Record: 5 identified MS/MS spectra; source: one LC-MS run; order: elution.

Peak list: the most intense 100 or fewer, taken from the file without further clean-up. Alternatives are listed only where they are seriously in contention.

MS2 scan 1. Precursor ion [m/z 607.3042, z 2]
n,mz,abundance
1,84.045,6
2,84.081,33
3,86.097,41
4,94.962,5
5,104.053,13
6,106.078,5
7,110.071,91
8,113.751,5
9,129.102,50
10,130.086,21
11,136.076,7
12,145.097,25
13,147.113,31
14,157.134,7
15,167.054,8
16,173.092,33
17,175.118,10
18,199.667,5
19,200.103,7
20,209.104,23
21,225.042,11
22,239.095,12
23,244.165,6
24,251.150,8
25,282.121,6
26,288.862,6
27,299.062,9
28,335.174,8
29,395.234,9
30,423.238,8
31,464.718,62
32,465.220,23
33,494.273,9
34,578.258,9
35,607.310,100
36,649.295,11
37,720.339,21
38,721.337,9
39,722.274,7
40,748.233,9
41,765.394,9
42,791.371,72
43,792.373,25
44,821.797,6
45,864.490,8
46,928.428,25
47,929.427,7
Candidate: TALHAAAENGMK 0.99
Mods: none; Mass error: +1.4 ppm; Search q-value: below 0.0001
Assigned peaks:
imm H: 110.071
y8: 791.371
y9^2: 464.718
y1-H2O: 129.102
imm L/I: 86.097
imm K-NH3: 84.081
b2: 173.092
y1: 147.113
a2: 145.097
y8 isotope: 792.373
y9: 928.428
int(HA): 209.104
y9^2 isotope: 465.220
y7: 720.339
y1-NH3: 130.086
imm M: 104.053
y6: 649.295
b8: 765.394
b5: 494.273
y5: 578.258
y7 isotope: 721.337
int(LH): 251.150
b4: 423.238
y3: 335.174
y9 isotope: 929.427
imm E-H2O: 84.045

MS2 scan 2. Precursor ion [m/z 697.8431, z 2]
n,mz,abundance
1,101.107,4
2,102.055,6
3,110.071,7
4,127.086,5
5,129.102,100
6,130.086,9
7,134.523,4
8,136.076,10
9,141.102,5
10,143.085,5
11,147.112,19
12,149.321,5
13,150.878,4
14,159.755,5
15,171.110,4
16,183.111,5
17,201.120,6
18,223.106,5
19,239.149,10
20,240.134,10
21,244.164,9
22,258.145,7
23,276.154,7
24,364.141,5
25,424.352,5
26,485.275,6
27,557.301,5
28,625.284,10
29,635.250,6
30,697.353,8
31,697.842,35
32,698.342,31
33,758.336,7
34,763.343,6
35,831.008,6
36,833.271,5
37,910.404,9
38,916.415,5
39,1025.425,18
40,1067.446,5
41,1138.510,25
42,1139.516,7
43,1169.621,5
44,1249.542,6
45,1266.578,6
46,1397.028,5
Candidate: KQLDFKDDEEK 0.99
Mods: none; Mass error: -0.6 ppm; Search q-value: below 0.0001
Assigned peaks:
y1-H2O: 129.102
p^2: 697.842
p^2 isotope: 698.342
y9: 1138.510
y1: 147.112
y8: 1025.425
b2-NH3: 240.134
b2-H2O: 239.149
y10-NH3^2: 625.284
y1-NH3: 130.086
y7: 910.404
y2-H2O: 258.145
y2: 276.154
y9 isotope: 1139.516
y5: 635.250
y10: 1266.578
b4: 485.275
imm E: 102.055
y6: 763.343
y10-NH3: 1249.542
a1: 101.107

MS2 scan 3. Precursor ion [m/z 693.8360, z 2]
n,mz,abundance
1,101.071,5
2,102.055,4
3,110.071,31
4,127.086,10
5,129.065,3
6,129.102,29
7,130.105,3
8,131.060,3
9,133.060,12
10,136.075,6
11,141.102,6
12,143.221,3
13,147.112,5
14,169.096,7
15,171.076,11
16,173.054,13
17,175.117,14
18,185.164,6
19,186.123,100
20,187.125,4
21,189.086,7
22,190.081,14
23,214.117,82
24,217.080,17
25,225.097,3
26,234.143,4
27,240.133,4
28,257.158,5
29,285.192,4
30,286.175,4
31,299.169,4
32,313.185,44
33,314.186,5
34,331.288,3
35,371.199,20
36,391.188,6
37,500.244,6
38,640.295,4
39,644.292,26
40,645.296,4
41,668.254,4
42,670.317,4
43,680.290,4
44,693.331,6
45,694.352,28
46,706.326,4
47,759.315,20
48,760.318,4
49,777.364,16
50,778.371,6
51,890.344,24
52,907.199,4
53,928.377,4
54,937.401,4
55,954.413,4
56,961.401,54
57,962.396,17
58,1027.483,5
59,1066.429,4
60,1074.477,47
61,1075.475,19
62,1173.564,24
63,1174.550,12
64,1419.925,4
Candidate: NVVIAMDGSEHSK 0.99
Mods: none; Mass error: -2.5 ppm; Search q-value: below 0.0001
Assigned peaks:
a2: 186.123
b2: 214.117
y9: 961.401
y10: 1074.477
b3: 313.185
imm H: 110.071
y1-H2O: 129.102
y6: 644.292
y11: 1173.564
y7: 759.315
y3: 371.199
y10 isotope: 1075.475
int(SE): 217.080
int(DG): 173.054
int(SE-CO): 189.086
y4: 500.244
y1: 147.112
b3 isotope: 314.186
y7 isotope: 760.318
a2 isotope: 187.125
y2: 234.143
y6 isotope: 645.296
imm E: 102.055
a3: 285.192
y1-H2O isotope: 130.105
int(HS): 225.097

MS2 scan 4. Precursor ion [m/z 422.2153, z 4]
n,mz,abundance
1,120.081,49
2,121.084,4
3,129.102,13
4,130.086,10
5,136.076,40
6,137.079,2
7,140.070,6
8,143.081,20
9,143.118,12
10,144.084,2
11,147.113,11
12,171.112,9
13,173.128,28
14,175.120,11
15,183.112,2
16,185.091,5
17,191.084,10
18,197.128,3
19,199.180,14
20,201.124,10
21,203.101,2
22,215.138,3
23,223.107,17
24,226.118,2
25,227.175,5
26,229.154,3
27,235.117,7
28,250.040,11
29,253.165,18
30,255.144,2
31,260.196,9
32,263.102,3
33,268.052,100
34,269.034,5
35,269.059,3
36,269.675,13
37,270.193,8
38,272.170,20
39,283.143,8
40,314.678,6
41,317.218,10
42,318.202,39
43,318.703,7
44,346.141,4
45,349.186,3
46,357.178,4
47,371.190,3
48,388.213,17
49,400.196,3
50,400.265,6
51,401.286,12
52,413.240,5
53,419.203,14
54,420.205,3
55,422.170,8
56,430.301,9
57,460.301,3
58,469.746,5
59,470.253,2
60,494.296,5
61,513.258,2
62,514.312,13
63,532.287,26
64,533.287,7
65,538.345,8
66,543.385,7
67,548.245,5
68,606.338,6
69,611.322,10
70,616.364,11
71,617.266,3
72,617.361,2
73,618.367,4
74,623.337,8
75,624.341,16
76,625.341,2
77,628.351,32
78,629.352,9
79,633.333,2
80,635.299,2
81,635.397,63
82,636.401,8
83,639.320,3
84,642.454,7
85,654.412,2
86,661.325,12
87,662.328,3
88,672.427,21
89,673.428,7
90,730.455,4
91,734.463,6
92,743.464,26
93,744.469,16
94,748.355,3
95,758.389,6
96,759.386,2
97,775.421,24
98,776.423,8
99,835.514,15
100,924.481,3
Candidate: IRFDESYFNNKPR 0.99
Mods: none; Mass error: -0.0 ppm; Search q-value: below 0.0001; Taxon: Mytilus edulis
Assigned peaks:
imm F: 120.081
imm Y: 136.076
y5: 628.351
b4: 532.287
y6: 775.421
y2: 272.170
b2-NH3: 253.165
y6^2: 388.213
int(RFD): 419.203
y4: 514.312
b5: 661.325
y1: 175.120
y5-NH3: 611.322
y5 isotope: 629.352
y6 isotope: 776.423
b2: 270.193
b4 isotope: 533.287
y6-NH3: 758.389
y3: 400.265
y5^2: 314.678
int(RFDE): 548.245
y7^2: 469.746
imm F isotope: 121.084
b5 isotope: 662.328
int(RFD) isotope: 420.205
b6: 748.355
y8^2: 513.258
y2-NH3: 255.144
y6-NH3 isotope: 759.386
y10^2: 635.299
a5: 633.333
imm Y isotope: 137.079

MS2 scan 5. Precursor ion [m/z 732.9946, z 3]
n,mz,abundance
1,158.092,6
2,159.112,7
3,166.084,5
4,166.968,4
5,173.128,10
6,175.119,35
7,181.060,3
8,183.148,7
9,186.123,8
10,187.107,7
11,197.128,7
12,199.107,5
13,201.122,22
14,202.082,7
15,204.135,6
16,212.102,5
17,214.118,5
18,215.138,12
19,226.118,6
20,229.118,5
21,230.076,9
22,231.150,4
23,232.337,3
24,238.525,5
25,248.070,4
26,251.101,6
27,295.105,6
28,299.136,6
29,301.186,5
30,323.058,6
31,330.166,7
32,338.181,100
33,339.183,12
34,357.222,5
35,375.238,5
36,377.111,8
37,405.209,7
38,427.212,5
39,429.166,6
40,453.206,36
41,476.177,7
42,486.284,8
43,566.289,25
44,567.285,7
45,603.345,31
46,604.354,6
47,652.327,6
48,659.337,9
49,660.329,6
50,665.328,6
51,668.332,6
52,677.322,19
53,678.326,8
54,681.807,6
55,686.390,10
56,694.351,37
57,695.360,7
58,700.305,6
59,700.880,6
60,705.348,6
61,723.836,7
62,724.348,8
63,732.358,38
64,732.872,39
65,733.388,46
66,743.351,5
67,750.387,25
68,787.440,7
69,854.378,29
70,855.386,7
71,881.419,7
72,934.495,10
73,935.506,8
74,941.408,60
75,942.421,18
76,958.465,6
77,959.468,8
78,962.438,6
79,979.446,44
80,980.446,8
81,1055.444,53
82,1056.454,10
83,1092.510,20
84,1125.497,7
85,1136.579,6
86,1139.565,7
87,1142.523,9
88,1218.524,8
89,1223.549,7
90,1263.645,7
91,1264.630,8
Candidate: KFVEVM(+15.99)NDYNSC(+57.02)QIDYR 0.99
Mods: oxidation on M6 and carbamidomethylation on C12; Mass error: +0.2 ppm; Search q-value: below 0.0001; Taxon: Mytilus edulis
Assigned peaks:
y2: 338.181
y7: 941.408
y8: 1055.444
b8: 979.446
y5: 694.351
y3: 453.206
y1: 175.119
b5: 603.345
y6: 854.378
y4: 566.289
b6: 750.387
int(VE-CO): 201.122
y5-NH3: 677.322
y2 isotope: 339.183
y8 isotope: 1056.454
b9: 1142.523
int(ND): 230.076
int(M(+15.99)ND): 377.111
b8 isotope: 980.446
y9: 1218.524
y5-NH3 isotope: 678.326
y6 isotope: 855.386
int(VM(+15.99)ND): 476.177
b9-NH3: 1125.497
y5 isotope: 695.360
int(NS): 202.082
y1-NH3: 158.092
b8-NH3: 962.438
b3: 375.238
b3-H2O: 357.222
int(VE): 229.118
int(SC(+57.02)): 248.070

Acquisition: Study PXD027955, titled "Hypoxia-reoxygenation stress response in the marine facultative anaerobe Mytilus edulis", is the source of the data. Organism(s): Mytilus edulis. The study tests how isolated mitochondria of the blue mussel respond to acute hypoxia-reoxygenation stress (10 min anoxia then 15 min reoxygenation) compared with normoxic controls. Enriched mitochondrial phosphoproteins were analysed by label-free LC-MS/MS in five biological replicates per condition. Recorded for this sample: material: digestive gland mitochondria; extract: phosphoprotein enrichment; treatment: hypoxia-reoxygenation (10 min anoxia, 15 min reoxygenation). Proteins were proteolysed with trypsin. Spectra from Q Exactive.